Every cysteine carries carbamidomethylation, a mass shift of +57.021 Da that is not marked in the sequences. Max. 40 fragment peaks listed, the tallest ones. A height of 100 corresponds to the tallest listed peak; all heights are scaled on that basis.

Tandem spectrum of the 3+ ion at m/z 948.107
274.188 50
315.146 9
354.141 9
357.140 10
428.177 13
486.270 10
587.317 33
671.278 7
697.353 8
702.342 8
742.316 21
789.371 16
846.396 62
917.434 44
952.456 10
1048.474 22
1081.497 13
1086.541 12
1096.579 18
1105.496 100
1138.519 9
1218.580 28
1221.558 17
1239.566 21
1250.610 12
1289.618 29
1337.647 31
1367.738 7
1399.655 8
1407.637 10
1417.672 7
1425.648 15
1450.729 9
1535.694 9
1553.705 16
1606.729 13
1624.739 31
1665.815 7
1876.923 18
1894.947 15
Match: TDHPGYAPLEGTWQAIGMAGSDTPDVR - 99%
Mods: none
Molecular formula: C123H184N34O42S
Calculated mass: 2841.3028 Da
Matched intensity: 80%
Backbone bonds with an ion: 19 of 26
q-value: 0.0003
Species: Streptomyces rimosus
Neutral mass: 2841.299 Da
Order taken from the database: T1-H3, P4-Y6, P8-L9, P24-D25, V26-R27
Peak annotations:
274.19  y2
315.15  int WQ
354.14  b3
486.27  y4
587.32  y5
671.28  b6
702.34  y6
742.32  b7
789.37  y7
846.40  y8
917.43  y9
952.46  b9
1048.47  y10
1081.50  b10
1105.50  y11
1138.52  b11
1218.58  y12
1221.56  b12-H2O
1239.57  b12
1289.62  y13
1399.66  y14-H2O
1407.64  b13-H2O
1417.67  y14
1425.65  b13
1535.69  b14-H2O
1553.71  b14
1606.73  b15-H2O
1624.74  b15

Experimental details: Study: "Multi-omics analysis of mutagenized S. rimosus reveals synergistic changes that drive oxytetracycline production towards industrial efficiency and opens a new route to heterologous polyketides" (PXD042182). The sample originates from Streptomyces rimosus subsp. rimosus. Sample conditions: material: cells. The proteins had been digested by trypsin. Measurements were performed with Q Exactive HF as the instrument. Where isotope peaks gave a fragment's charge, it was converted to its singly charged m/z.